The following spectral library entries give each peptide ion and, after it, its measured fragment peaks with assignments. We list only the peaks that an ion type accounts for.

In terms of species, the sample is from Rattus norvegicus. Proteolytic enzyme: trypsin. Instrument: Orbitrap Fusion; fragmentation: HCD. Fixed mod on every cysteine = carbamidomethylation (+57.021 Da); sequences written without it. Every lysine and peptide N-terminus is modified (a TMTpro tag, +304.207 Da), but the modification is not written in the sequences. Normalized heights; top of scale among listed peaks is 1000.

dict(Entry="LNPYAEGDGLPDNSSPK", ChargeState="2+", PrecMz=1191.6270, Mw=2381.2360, ions={213.0868: (31, "PD internal"), 233.1284: (25, "PY-CO internal"), 261.1233: (25, "PY internal"), 305.2142: (234, "intact tag"), 327.1297: (28, "PDN internal"), 332.1604: (44, "PYA internal"), 390.3032: (246, "a1+"), 414.1617: (32, "PDNS internal"), 418.2980: (472, "b1+"), 451.3194: (149, "y1+"), 461.2023: (49, "PYAE internal"), 504.3457: (77, "a2+"), 532.3408: (715, "b2+"), 548.3720: (1000, "y2+"), 617.3928: (40, "y3-H2O+"), 629.3923: (62, "b3+"), 633.2503: (27, "PYAEGD internal"), 635.4034: (165, "y3+"), 722.4352: (105, "y4+"), 764.4609: (128, "a4+"), 775.4274: (33, "b4-NH3+"), 792.4563: (169, "b4+"), 835.4994: (37, "a5+"), 836.4781: (145, "y5+"), 863.4929: (146, "b5+"), 951.5057: (28, "y6+"), 992.5354: (106, "b6+"), 1030.5483: (42, "y7-H2O+"), 1048.5568: (401, "y7+"), 1164.5824: (107, "b8+"), 1218.6652: (79, "y9+"), 1221.6017: (101, "b9+"), 1306.6899: (43, "a10+"), 1334.6868: (107, "b10+")})
Confidence: 99%

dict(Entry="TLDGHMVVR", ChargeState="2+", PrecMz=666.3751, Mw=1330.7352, ions={175.1187: (319, "y1+"), 257.1605: (62, "y2-NH3+"), 305.2141: (235, "intact tag"), 326.1279: (110, "GHM internal"), 406.2617: (168, "b1+"), 414.7299: (410, "b5++"), 425.1961: (68, "GHMV internal"), 480.2502: (164, "b6++"), 529.7841: (55, "b7++"), 634.3725: (188, "b3+"), 657.8635: (50, "precursor-NH3++"), 691.3936: (154, "b4+"), 698.3759: (1000, "y6+"), 828.4525: (70, "b5+"), 926.4855: (53, "y8+")})
Confidence: 99%

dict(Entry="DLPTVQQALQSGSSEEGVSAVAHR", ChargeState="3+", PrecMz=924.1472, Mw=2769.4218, ions={175.1189: (399, "y1+"), 228.1341: (154, "VQ internal"), 242.1495: (101, "LQ internal"), 257.1241: (305, "QQ internal"), 305.2141: (451, "intact tag"), 312.1778: (155, "y2+"), 313.1864: (92, "QAL internal"), 328.1610: (142, "QQA internal"), 357.2109: (206, "VSAV internal"), 383.2148: (209, "y3+"), 420.2411: (499, "b1+"), 426.2345: (92, "PTVQ internal"), 533.3248: (910, "b2+"), 553.3193: (100, "y5+"), 630.3779: (100, "b3+"), 640.3520: (278, "y6+"), 713.4147: (502, "b4-H2O+"), 731.4253: (932, "b4+"), 796.4415: (393, "y8+"), 802.4991: (178, "a5+"), 812.4826: (157, "b5-H2O+"), 830.4936: (1000, "b5+"), 958.5514: (381, "b6+"), 1054.5261: (88, "y10+"), 1086.6086: (178, "b7+"), 1141.5571: (236, "y11+"), 1157.6482: (173, "b8+"), 1228.5901: (162, "y12+"), 1285.6121: (414, "y13+"), 1372.6422: (433, "y14+"), 1483.6804: (116, "y15-NH3+"), 1500.7031: (191, "y15+")})
Confidence: 99%

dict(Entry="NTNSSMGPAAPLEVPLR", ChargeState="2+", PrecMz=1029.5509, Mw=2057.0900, ions={157.1080: (54, "y1-H2O+"), 158.0921: (61, "y1-NH3+"), 175.1187: (413, "y1+"), 183.1489: (192, "PL-CO internal"), 211.1438: (174, "PL internal"), 305.2141: (289, "intact tag"), 340.1864: (288, "PLE internal"), 368.2287: (372, "y3-NH3+"), 385.2554: (630, "y3+"), 391.2621: (91, "a1+"), 411.2233: (53, "APLE internal"), 419.2568: (499, "b1+"), 439.2547: (107, "PLEV internal"), 467.2968: (60, "y4-NH3+"), 484.3236: (1000, "y4+"), 492.3087: (61, "a2+"), 520.3043: (201, "b2+"), 606.3522: (102, "a3+"), 613.3668: (98, "y5+"), 634.3473: (315, "b3+"), 693.3843: (127, "a4+"), 721.3794: (232, "b4+"), 780.4155: (83, "a5+"), 790.4014: (101, "b5-H2O+"), 808.4114: (314, "b5+"), 823.5031: (574, "y7+"), 894.5400: (230, "y8+"), 911.4572: (94, "a6+"), 921.4407: (94, "b6-H2O+"), 939.4516: (263, "b6+"), 996.4734: (366, "b7+"), 1020.5453: (141, "precursor-H2O++"), 1021.0402: (306, "precursor-NH3++"), 1062.6298: (345, "y10+"), 1119.6512: (440, "y11+"), 1136.5659: (70, "a9+"), 1164.5630: (202, "b9+"), 1207.6061: (69, "a10+"), 1235.6002: (276, "b10+"), 1250.6925: (226, "y12+"), 1337.7227: (261, "y13+"), 1424.7567: (165, "y14+"), 1538.7974: (112, "y15+"), 1574.7743: (56, "b13+"), 1639.8475: (160, "y16+")})
Confidence: 99%